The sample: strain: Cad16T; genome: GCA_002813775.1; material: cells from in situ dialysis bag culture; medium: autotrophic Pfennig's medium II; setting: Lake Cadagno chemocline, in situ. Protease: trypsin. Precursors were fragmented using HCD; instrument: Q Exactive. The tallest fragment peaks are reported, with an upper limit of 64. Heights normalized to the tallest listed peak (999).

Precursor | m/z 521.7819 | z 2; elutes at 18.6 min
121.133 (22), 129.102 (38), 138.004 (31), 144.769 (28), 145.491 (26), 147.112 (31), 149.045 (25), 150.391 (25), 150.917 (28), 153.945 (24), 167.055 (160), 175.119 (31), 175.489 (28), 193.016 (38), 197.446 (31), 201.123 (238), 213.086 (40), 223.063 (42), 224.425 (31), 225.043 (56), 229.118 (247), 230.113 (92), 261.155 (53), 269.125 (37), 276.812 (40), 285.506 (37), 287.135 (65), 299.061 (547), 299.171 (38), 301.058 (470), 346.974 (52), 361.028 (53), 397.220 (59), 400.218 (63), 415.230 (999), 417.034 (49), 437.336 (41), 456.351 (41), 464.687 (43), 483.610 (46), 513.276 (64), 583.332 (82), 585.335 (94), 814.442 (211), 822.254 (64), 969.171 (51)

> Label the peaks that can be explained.
y(1) +K (147.112) | y(2) +N (261.155) | y(4) +PG (415.230) | y(6) +GI (585.335) | y(8) +TQ (814.442) | b(2) +VE (229.118) | y(1)-H2O (129.102) | y(4)-H2O (397.220) | a(2) (201.123) | int(TQ) (230.113) | int(PGN) (269.125) | int(TQG) (287.135) | int(QGI) (299.171) | int(TQGI) (400.218)

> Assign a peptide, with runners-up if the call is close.
VETQGIPGNK
Conf.: almost certain

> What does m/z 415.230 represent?
Identity of m/z 415.230: y(4) - the last 4 residues (PGNK), charge 1+.

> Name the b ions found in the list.
b2.